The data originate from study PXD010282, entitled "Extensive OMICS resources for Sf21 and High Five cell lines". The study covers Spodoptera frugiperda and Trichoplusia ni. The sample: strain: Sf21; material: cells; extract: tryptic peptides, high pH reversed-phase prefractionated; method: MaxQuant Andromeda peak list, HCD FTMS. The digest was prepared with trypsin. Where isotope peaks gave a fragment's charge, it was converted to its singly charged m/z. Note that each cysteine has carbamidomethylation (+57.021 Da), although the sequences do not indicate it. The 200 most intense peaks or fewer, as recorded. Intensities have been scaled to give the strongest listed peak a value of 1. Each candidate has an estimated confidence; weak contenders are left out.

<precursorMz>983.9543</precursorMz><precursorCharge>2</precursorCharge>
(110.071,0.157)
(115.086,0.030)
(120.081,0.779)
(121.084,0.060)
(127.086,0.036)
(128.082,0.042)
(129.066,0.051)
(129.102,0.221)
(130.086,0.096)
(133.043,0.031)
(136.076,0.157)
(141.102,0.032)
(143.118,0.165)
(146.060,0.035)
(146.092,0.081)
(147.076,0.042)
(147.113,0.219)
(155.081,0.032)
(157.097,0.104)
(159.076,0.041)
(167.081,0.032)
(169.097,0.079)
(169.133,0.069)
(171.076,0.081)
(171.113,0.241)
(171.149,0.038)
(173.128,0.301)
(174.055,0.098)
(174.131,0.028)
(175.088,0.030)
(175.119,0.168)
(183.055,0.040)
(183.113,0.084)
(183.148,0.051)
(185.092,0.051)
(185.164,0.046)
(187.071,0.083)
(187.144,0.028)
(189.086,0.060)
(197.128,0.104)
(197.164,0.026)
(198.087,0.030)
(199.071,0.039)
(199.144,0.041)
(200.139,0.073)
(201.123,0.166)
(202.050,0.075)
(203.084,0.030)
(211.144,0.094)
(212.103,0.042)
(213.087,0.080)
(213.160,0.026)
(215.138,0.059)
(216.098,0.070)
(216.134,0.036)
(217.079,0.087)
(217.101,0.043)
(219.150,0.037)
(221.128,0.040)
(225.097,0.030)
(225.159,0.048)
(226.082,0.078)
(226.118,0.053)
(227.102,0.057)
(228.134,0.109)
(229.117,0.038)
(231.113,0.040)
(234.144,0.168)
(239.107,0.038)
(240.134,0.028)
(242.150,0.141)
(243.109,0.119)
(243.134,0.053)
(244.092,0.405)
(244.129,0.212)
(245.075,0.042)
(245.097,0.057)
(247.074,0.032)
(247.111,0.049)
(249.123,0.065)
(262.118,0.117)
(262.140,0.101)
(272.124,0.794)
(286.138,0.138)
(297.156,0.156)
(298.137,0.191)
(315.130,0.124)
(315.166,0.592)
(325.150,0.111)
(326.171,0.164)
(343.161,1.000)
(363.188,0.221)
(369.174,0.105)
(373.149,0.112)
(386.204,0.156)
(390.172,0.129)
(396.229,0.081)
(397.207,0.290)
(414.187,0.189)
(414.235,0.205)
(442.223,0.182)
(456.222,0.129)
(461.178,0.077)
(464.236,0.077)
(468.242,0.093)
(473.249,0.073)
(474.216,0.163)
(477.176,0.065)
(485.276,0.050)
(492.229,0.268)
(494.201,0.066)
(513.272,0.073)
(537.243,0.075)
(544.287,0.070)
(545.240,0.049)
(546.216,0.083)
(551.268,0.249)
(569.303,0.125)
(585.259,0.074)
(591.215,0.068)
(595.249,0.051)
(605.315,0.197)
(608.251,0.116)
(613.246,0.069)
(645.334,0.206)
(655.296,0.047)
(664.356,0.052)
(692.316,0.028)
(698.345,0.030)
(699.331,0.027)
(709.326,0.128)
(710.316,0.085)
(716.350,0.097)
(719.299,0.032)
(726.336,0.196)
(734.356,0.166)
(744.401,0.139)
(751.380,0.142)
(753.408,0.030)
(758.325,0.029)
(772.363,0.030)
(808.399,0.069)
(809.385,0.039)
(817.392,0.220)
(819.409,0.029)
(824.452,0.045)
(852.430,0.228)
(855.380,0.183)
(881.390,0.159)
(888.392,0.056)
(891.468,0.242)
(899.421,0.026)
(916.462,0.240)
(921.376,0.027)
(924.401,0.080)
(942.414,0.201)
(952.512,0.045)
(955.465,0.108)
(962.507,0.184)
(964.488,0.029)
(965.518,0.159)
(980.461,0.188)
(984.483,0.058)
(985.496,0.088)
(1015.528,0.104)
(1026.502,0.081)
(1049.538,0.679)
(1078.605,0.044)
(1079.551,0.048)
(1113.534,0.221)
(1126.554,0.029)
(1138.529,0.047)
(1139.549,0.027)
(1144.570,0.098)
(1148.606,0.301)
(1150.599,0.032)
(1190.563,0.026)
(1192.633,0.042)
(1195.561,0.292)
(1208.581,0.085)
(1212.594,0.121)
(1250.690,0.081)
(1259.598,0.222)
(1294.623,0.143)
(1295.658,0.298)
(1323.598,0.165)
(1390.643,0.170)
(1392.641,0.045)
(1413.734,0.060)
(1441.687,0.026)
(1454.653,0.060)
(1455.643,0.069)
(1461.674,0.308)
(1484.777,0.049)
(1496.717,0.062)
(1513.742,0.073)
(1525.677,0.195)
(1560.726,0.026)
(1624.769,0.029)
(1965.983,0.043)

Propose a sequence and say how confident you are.
VGDAVAMDEVVM[+15.9949]EIETDK
Match confidence: 0.99
Other contenders: none

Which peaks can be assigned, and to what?
  129.102 a2
  130.086 y1-NH3
  147.113 y1
  157.097 b2
  242.150 int AVA
  244.092 int GDA
  244.129 a3
  245.097 int GDA iso1
  262.140 y2
  272.124 b3
  286.138 int DAV
  315.166 a4
  325.150 b4-H2O
  343.161 b4
  363.188 y3
  390.172 int M[+15.9949]EI
  474.216 y4-H2O
  492.229 y4
  513.272 b6
  605.315 y5
  716.350 y6-H2O
  734.356 y6
  817.392 y7-CH4SO
  881.390 y7
  916.462 y8-CH4SO
  980.461 y8
  1015.528 y9-CH4SO
  1144.570 y10-CH4SO
  1190.563 y10-H2O
  1208.581 y10
  1259.598 y11-CH4SO
  1323.598 y11
  1390.643 y12-CH4SO
  1461.674 y13-CH4SO
  1525.677 y13

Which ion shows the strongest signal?
The ion at m/z 343.161 is b4, corresponding to the first 4 residues (VGDA), charge 1+.

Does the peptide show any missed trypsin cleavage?
Count: 0.